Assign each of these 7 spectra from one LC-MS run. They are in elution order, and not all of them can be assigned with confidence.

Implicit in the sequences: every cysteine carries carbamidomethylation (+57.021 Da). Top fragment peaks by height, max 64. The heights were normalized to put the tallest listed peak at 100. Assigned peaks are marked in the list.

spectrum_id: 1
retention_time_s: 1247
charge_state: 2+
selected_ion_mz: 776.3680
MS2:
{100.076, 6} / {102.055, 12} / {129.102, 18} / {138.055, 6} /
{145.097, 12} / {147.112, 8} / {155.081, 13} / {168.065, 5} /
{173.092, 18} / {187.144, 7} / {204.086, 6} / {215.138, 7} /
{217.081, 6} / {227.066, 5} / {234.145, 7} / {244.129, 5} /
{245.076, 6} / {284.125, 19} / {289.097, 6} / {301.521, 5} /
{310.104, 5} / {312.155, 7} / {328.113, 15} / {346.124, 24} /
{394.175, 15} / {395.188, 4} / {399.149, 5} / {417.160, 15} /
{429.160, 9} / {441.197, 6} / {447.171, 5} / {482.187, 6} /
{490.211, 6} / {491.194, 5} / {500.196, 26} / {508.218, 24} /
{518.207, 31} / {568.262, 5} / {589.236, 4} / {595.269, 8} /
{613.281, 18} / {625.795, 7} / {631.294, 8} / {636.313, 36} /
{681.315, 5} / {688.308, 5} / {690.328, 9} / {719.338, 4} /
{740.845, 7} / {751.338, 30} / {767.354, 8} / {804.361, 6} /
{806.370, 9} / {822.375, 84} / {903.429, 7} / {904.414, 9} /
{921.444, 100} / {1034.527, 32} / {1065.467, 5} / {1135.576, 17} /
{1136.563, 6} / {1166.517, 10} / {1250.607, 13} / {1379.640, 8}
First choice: unidentified
Neutral mass: 1550.721 Da

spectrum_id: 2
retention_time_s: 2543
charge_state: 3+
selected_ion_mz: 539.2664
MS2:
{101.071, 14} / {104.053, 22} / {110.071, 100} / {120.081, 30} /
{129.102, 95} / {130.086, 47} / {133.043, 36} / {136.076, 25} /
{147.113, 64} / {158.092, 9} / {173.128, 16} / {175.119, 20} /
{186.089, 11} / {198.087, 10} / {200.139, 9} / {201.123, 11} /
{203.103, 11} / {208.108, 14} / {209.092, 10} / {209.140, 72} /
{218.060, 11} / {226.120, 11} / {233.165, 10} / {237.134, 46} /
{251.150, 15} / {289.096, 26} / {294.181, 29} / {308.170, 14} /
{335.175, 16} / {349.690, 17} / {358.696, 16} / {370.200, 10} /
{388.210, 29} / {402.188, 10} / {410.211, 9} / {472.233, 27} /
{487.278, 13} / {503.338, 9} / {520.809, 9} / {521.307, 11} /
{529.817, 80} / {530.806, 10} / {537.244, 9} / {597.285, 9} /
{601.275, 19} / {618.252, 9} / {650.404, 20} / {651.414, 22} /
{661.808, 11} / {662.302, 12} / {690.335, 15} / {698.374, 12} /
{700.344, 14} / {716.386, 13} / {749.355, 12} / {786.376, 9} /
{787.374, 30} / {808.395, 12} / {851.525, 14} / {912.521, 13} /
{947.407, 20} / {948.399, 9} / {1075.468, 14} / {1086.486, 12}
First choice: not identified
Neutral mass: 1614.777 Da

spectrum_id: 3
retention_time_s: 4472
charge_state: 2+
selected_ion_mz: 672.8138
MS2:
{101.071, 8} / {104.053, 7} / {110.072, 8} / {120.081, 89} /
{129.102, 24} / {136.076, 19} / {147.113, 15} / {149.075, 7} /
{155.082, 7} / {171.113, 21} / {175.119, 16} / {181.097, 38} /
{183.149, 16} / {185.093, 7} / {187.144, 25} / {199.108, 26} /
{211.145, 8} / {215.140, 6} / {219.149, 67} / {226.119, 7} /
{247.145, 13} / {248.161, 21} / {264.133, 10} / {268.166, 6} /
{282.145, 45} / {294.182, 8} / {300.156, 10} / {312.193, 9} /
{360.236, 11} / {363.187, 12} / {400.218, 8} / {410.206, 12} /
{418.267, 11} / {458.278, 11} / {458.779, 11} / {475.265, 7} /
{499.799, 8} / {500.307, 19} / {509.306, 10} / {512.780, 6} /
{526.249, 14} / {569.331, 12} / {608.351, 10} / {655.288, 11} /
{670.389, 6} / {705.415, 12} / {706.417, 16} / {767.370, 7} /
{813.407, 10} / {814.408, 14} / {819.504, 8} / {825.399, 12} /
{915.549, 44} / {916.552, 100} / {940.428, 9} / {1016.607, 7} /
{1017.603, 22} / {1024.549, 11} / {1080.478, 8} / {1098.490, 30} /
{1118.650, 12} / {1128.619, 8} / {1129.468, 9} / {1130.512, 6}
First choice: unknown
Neutral mass: 1343.613 Da

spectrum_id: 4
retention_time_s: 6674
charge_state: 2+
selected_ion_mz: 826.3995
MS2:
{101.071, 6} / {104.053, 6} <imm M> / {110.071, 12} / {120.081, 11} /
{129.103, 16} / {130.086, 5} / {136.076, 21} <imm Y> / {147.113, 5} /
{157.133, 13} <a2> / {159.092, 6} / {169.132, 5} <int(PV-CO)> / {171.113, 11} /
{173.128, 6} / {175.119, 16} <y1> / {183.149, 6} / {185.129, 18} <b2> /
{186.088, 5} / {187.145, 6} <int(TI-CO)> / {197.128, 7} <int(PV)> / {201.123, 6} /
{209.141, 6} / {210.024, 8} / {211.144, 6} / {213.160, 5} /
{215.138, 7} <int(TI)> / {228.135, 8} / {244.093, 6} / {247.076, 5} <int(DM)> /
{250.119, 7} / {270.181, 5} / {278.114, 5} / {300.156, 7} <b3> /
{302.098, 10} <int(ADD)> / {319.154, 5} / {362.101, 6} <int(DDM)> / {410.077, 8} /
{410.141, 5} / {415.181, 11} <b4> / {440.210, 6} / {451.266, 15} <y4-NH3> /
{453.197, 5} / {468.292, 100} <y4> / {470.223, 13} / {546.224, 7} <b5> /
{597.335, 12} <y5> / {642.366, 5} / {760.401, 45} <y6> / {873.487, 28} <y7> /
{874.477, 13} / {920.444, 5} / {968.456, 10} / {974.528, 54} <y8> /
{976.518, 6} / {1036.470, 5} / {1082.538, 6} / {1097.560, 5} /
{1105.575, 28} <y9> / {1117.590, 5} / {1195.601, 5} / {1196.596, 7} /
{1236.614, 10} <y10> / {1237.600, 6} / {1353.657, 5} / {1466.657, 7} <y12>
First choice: LADDMMTIYEPPVR picked at isotope +1, 0.99
Matched intensity: 62%
Backbone bonds with an ion: 10 of 13
Neutral mass: 1650.784 Da (M+1 peak)

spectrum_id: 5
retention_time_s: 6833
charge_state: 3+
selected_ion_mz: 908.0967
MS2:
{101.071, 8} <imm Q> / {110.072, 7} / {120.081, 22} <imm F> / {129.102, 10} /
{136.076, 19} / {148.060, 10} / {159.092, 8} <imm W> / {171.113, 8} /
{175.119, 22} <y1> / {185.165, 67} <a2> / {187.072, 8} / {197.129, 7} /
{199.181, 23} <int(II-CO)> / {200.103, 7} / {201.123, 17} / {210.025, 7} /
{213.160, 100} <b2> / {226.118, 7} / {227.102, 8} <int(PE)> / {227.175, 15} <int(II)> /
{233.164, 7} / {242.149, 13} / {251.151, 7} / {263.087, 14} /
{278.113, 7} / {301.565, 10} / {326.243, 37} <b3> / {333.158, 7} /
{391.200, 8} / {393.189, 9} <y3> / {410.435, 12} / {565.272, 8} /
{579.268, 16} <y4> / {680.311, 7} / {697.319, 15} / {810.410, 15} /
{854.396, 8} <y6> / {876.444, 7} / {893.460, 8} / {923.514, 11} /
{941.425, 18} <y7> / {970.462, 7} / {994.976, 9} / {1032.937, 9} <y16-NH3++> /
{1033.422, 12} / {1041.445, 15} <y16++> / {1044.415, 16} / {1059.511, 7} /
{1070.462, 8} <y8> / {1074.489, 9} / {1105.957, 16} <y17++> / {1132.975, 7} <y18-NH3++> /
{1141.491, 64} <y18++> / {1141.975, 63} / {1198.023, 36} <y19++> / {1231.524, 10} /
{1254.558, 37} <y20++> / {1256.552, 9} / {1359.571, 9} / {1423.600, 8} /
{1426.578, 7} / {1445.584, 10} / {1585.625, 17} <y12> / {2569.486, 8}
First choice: IVIIAEQRPDCPEEESFQWMSR picked at isotope +2, 0.99
Matched intensity: 56%
Backbone bonds with an ion: 12 of 21
Neutral mass: 2721.268 Da (M+2 peak)

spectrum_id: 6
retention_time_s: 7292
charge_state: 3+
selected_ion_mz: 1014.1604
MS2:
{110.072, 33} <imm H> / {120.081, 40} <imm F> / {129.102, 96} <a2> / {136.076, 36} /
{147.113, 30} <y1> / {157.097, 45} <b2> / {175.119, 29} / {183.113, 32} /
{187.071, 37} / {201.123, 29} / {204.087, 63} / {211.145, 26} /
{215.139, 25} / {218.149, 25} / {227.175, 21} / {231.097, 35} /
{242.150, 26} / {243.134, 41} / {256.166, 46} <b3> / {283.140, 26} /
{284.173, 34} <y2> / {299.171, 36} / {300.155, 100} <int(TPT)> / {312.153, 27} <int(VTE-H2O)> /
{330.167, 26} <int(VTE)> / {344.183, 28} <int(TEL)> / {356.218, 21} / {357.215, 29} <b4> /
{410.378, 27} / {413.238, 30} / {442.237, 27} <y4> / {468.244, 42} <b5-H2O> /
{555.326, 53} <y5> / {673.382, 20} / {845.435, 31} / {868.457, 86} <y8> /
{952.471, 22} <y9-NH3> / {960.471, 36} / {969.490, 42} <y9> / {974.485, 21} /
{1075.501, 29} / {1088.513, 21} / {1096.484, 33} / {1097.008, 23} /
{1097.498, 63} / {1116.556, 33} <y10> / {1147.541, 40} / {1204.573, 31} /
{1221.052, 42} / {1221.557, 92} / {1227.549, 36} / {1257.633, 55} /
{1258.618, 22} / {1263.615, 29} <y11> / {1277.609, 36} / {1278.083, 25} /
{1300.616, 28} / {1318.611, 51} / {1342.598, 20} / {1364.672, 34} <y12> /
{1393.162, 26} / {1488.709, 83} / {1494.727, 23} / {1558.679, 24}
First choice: GVVTELFTTTTAEGHETFFTPTDLGTHK picked at isotope +3, 0.90
Matched intensity: 38%
Backbone bonds with an ion: 12 of 27
Neutral mass: 3039.459 Da (M+3 peak)

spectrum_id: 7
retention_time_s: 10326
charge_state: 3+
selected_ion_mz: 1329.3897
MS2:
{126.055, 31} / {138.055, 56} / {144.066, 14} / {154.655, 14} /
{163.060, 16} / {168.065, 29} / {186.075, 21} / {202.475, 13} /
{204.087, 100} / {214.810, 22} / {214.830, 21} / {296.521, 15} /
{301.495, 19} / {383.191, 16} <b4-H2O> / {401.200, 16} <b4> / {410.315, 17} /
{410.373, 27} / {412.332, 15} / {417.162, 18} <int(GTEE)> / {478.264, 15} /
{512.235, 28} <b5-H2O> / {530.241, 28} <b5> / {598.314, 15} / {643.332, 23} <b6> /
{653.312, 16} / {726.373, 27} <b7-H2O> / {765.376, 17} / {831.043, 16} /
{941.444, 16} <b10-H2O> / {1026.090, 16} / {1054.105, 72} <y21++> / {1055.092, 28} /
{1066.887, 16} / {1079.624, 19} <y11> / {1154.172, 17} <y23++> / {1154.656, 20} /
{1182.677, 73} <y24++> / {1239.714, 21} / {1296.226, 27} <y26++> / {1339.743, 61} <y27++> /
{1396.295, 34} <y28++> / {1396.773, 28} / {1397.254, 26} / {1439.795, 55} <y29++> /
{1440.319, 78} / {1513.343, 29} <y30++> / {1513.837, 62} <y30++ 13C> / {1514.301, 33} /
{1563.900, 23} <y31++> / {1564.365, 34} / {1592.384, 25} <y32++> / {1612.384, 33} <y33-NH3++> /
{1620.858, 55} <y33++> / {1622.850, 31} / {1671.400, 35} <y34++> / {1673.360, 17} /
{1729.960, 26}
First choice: LGTEELTGGTFSLSNIGSIGGTYARPVILPPEVAIGALGR picked at isotope +2, 0.90
Matched intensity: 47%
Backbone bonds with an ion: 15 of 39
Neutral mass: 3985.147 Da (M+2 peak)

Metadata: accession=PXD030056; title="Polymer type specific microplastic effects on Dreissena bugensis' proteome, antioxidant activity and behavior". The sample material stems from Dreissena rostriformis bugensis. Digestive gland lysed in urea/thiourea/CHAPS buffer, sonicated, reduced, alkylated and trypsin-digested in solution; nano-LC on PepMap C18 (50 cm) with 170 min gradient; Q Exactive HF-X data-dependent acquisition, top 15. Recorded for this sample: material: digestive gland. Peptides were produced with trypsin as the protease. Instrument: Q Exactive HF-X.